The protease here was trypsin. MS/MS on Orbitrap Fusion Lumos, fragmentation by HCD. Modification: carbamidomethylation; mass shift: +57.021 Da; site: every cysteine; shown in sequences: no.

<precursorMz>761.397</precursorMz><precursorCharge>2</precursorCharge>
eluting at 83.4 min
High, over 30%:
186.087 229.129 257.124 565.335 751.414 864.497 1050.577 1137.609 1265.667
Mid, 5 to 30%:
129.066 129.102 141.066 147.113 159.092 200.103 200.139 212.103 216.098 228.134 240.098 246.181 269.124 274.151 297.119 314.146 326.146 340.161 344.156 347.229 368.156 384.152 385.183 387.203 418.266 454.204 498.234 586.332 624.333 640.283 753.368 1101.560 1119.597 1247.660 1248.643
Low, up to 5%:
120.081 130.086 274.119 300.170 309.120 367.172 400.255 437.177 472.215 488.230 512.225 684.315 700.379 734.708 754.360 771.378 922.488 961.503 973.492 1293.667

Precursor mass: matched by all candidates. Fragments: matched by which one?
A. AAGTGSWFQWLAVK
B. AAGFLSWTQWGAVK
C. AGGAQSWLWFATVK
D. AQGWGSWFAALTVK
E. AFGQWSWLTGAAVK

C, peptide AGGAQSWLWFATVK.

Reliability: almost certain
Matched peaks: 147.113 is y1, 246.181 is y2, 347.229 is y3, 418.266 is y4, 565.335 is y5, 751.414 is y6, 864.497 is y7, 1050.577 is y8, 1137.609 is y9, 1265.667 is y10, 129.066 is b2, 186.087 is b3, 257.124 is b4, 385.183 is b5, 472.215 is b6, 771.378 is b8, 129.102 is y1-H2O, 130.086 is y1-NH3, 400.255 is y4-H2O, 1119.597 is y9-H2O, 1247.660 is y10-H2O, 1248.643 is y10-NH3, 624.333 is y10-H2O^2, 367.172 is b5-H2O, 368.156 is b5-NH3, 454.204 is b6-H2O, 640.283 is b7-H2O, 753.368 is b8-H2O, 229.129 is a4, 200.103 is int. AQ, 216.098 is int. QS, 274.119 is int. SW, 300.170 is int. WL, 314.146 is int. GGAQ, 344.156 is int. GAQS, 387.203 is int. SWL, 120.081 is Imm-F, 159.092 is Imm-W